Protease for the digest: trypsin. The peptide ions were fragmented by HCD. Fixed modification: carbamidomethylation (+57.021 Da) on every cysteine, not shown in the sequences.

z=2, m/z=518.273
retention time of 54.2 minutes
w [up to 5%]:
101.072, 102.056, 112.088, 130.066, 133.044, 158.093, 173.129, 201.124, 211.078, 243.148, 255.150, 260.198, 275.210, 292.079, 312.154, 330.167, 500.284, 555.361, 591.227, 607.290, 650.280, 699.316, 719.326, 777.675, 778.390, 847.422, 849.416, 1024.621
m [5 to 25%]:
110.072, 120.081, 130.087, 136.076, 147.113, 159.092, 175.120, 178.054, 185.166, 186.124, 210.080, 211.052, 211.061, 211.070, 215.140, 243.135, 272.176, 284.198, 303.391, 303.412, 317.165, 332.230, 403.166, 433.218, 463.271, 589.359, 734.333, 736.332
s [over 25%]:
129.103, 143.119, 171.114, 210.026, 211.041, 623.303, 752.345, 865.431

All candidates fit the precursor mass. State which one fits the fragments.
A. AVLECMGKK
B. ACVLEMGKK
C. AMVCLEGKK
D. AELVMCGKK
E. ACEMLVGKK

Chosen: A (AVLECMGKK). b and y ions matched to peaks: 11 for A, 4 for B, 3 for C, 5 for D and 3 for E.

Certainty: secure
Peak assignments: imm(E) 102.056; y1-H2O 129.103; y1-NH3 130.087; imm(C(cam)) 133.044; a2 143.119; y1 147.113; b2 171.114; int GK 186.124; int LE-CO 215.140; int LE 243.135; y2 275.210; b3 284.198; int CM 292.079; y5(2+) 312.154; int MGK 317.165; y3 332.230; int LEC 403.166; y7(2+) 433.218; y4 463.271; y5 623.303; y6-H2O 734.333; y6 752.345; y7-H2O 847.422; y7 865.431